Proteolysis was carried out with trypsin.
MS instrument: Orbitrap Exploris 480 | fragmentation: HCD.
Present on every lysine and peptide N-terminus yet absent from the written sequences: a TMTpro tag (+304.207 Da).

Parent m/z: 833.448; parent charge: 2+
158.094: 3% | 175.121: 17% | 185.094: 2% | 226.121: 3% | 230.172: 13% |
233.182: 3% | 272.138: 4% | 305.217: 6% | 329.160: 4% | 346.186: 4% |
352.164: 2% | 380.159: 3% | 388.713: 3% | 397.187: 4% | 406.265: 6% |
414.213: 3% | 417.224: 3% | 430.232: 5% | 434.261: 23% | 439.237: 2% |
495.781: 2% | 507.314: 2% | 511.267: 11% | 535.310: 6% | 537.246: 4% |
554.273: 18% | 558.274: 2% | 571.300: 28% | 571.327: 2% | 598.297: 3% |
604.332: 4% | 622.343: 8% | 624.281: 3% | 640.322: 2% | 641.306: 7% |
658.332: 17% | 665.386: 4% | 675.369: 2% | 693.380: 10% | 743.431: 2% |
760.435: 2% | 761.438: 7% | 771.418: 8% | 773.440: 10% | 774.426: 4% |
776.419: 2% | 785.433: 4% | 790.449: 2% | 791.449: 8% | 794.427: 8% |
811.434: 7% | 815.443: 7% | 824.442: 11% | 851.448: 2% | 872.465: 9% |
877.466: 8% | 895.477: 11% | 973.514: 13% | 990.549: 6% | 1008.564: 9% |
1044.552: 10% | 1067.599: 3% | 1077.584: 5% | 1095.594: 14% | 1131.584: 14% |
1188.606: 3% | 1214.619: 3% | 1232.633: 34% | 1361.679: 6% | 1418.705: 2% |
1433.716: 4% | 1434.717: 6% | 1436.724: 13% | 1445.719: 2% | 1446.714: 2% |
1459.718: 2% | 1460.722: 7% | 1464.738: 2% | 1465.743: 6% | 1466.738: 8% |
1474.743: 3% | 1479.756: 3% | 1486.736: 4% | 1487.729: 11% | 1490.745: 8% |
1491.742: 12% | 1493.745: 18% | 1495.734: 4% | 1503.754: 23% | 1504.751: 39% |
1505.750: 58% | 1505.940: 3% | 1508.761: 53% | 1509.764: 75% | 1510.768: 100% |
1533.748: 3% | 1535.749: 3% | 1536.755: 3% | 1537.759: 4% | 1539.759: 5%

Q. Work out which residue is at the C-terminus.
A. R = arginine.

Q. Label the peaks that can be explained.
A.
y1 175.121
y3 346.186
y4 417.224
y6 571.300
y7 658.332
y8 771.418
y9 872.465
y10 973.514
y11 1044.552
y12 1131.584
y13 1232.633
b1 434.261
b2 535.310
b3 622.343
b4 693.380
b5 794.427
b6 895.477
b7 1008.564
b8 1095.594
y1-NH3 158.094
y2-NH3 272.138
y3-NH3 329.160
y6-NH3 554.273
y7-H2O 640.322
y7-NH3 641.306
y13-H2O 1214.619
b3-H2O 604.332
b4-H2O 675.369
b5-H2O 776.419
b6-H2O 877.466
b7-H2O 990.549
b8-H2O 1077.584
b13-NH3 1474.743
a1 406.265
a2 507.314
a4 665.386
a8 1067.599
precursor-H2O++ 824.442
internal PGA 226.121
internal PGAGN 397.187
tag ion 305.217

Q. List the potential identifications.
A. ETSATTLSPGAGNR
Confidence in the match: 99%
Runners-up: none close

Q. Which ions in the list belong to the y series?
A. y1, y3, y4, y6, y7, y8, y9, y10, y11, y12 and y13.